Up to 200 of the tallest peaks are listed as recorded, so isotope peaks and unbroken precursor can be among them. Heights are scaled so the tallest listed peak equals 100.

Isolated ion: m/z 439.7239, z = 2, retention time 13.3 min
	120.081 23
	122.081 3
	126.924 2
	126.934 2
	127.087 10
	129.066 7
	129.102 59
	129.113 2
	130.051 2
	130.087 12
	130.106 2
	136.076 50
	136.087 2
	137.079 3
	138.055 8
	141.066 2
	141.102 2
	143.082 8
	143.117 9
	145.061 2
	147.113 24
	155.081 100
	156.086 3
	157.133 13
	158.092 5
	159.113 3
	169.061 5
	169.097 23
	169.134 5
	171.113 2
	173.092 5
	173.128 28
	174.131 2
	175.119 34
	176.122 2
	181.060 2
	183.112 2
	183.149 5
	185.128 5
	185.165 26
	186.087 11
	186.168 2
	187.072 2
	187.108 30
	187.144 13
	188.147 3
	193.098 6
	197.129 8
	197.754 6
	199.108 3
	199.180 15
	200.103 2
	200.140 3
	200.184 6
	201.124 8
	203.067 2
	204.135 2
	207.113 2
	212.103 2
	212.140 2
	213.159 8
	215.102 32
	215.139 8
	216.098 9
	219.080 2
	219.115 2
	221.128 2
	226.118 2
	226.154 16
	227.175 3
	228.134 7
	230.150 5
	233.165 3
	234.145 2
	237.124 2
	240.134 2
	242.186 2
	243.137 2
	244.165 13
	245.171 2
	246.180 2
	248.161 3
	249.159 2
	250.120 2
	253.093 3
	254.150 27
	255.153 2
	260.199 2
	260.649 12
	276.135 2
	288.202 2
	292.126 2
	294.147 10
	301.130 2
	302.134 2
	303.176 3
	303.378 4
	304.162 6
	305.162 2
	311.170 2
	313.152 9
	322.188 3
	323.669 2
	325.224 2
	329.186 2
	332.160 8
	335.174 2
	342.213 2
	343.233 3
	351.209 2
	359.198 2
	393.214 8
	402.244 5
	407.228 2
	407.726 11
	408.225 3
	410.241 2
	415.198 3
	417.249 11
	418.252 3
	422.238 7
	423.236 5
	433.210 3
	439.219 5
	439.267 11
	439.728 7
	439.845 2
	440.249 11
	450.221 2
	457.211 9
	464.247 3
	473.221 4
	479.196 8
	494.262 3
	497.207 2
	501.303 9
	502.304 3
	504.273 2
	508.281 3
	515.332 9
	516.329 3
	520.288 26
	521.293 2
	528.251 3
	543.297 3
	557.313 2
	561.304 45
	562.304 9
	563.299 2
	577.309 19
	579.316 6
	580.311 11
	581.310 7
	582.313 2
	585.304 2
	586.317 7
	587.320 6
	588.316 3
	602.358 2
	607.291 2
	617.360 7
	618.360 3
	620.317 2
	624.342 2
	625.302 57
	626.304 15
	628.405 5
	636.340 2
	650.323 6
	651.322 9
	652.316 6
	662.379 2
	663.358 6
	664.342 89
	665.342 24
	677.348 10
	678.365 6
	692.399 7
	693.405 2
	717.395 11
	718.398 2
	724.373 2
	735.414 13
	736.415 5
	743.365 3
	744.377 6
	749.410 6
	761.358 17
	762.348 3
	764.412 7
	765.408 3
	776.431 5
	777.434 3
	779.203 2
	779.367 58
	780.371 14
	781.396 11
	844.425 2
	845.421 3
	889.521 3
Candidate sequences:
#1 PGVPAYM(ox)K	99%
Modifications: oxidation on M7 | Formula: C40H63N9O11S | Calculated monoisotopic mass: 877.4368 Da | Intensity explained: 34% | Bond coverage: 7 of 7 | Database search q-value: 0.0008 | Order taken from the database: none
Interpreted peaks:
127.087  a2
129.102  y1-18
130.087  y1-17
136.076  imm(Y)
137.079  imm(Y) 13C
147.113  y1
155.081  b2
156.086  b2 13C
226.154  a3
230.150  y2-64
254.150  b3
255.153  b3 13C
276.135  y2-18
294.147  y2
313.152  y5^2
332.160  internal PAY
351.209  b4
393.214  y3-64
407.726  prec-64^2
408.225  prec-64^2 13C
422.238  b5
439.728  prec^2
457.211  y3
464.247  y4-64
479.196  internal PAYM(ox)
528.251  y4
561.304  y5-64
562.304  y5-64 13C
585.304  b6
625.302  y5
626.304  y5 13C
717.395  y7-64
718.398  y7-64 13C
724.373  y6
781.396  y7

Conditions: Proteolysis was carried out with trypsin. Method used for fragmentation: HCD.